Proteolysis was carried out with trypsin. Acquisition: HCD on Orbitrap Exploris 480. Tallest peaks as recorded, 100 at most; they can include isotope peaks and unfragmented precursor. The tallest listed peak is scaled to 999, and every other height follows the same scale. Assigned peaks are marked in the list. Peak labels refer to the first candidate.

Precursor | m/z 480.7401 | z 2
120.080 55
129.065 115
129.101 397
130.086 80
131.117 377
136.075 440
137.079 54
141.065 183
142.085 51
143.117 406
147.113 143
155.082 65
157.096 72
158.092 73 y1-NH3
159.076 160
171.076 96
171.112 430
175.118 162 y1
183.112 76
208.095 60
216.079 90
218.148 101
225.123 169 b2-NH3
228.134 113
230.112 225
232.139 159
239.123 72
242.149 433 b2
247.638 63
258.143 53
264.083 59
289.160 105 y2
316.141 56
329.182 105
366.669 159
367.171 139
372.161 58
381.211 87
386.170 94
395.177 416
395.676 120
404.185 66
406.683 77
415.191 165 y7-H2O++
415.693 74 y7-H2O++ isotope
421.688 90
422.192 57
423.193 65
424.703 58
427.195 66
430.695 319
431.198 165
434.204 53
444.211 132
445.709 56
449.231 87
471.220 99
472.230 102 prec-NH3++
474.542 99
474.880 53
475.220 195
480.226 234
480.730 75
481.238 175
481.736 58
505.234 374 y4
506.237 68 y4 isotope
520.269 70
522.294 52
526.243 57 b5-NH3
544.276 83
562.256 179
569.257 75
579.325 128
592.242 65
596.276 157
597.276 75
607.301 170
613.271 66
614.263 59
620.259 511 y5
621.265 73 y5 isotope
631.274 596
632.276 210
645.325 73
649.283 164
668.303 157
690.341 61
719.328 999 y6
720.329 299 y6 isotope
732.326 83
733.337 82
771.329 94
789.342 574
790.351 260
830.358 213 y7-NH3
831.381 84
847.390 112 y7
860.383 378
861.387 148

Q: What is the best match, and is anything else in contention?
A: LQVDSENR
Est. probability: 0.99
Lower-ranked matches: none in contention